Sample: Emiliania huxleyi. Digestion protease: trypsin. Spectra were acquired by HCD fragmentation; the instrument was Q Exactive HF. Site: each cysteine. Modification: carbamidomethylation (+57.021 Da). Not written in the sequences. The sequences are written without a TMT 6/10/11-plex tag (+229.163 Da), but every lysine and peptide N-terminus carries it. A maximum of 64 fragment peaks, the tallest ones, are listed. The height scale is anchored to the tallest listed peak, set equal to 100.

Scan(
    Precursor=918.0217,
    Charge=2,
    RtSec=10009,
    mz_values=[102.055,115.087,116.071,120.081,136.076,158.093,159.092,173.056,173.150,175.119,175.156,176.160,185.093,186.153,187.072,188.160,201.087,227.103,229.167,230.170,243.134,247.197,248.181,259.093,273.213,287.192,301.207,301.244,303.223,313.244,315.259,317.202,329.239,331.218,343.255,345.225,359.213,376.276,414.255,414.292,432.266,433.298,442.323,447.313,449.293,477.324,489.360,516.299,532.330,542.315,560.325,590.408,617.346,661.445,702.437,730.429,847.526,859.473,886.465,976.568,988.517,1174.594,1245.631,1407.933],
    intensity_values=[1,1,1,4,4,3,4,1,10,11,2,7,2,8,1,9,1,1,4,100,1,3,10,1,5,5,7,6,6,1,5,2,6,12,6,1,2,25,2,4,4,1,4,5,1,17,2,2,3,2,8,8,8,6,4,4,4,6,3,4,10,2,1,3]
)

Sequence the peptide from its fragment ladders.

Precursor (2+) at m/z 918.0217: neutral mass 1834.029 Da.

Series: y; read from: C-terminus; start: water plus a proton (19.018):
y1 376.276: +357.258 = K(+229.16)
y2 477.324: +101.048 = T
y3 590.408: +113.084 = L/I
y4 661.445: +71.037 = A
y5 847.526: +186.081 = W
y6 976.568: +129.042 = E
From the last y ion to the whole peptide (MH+): 858.47 = a gap of unknown composition

For the b series, read from the N-terminus and start from a proton (1.007):
b1 331.218: +330.211 = T with the terminal +229.16
b2 432.266: +101.048 = T
b3 560.325: +128.059 = Q
b4 617.346: +57.021 = G
b5 730.429: +113.083 = L/I
b6 859.473: +129.044 = E
b7 988.517: +129.044 = E
b8 1174.594: +186.077 = W
b9 1245.631: +71.037 = A
How far from the last b ion to MH+ minus water? 571.39 = a gap of unknown composition

For the matched peptide, TTQGLEEWAITK, the calculated mass is 1834.024 Da. The mass differences alone cannot distinguish L from I.

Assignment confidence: 0.99
Fragment assignments: 102.06 = immonium E | 159.09 = immonium W | 230.17 = intact tag | 303.22 = a(1) | 331.22 = b(1) | 376.28 = y(1) | 414.26 = b(2)-H2O | 432.27 = b(2) | 477.32 = y(2) | 532.33 = a(3) | 542.32 = b(3)-H2O | 560.33 = b(3) | 590.41 = y(3) | 617.35 = b(4) | 661.45 = y(4) | 702.44 = a(5) | 730.43 = b(5) | 847.53 = y(5) | 859.47 = b(6) | 976.57 = y(6) | 988.52 = b(7) | 1174.59 = b(8) | 1245.63 = b(9)